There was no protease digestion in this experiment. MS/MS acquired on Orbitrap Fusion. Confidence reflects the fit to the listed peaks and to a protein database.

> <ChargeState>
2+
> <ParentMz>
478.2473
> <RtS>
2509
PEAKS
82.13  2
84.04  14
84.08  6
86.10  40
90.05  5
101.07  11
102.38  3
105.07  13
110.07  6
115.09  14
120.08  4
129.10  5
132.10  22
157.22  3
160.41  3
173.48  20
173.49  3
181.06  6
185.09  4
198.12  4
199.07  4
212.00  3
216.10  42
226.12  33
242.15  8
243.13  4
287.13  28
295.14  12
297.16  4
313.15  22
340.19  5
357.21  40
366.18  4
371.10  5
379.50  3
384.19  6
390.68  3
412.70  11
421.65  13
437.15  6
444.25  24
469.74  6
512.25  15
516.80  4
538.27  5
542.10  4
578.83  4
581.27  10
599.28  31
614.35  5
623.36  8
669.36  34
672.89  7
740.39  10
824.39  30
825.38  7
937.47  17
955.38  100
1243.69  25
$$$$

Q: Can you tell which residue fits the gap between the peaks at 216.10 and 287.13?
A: The interval measures 71.03 and matches alanine (A), residue mass 71.04.

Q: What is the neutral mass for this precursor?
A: Using (m/z − 1.00728) × 2, the mass is 954.480 Da.

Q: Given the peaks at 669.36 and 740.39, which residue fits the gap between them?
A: The spacing comes out at 71.03. That corresponds to alanine (A), residue mass 71.04.

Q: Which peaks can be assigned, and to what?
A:
  84.04 Imm-Q-NH3
  86.10 Imm-L/I
  101.07 Imm-Q
  132.10 y1
  185.09 SP internal
  198.12 PQ-CO internal
  199.07 b2-NH3
  216.10 b2
  226.12 PQ internal
  242.15 y2-H2O
  243.13 y2-NH3
  287.13 b3
  295.14 PQS-H2O internal
  297.16 QAP internal
  313.15 PQS internal
  340.19 y3-NH3
  357.21 y3
  366.18 b4-H2O
  384.19 b4
  444.25 y4
  512.25 b5
  538.27 PQSPQ internal
  581.27 b6-H2O
  599.28 b6
  669.36 y6
  740.39 y7
  824.39 b8

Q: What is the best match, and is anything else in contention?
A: SQAPQSPQI
Assignment confidence: 99%

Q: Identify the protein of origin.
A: Sickle tail protein homolog (KIAA1217, Q5T5P2), residues 930 to 938.

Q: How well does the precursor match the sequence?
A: The error is +3.1 ppm, given a calculated m/z of 478.2458.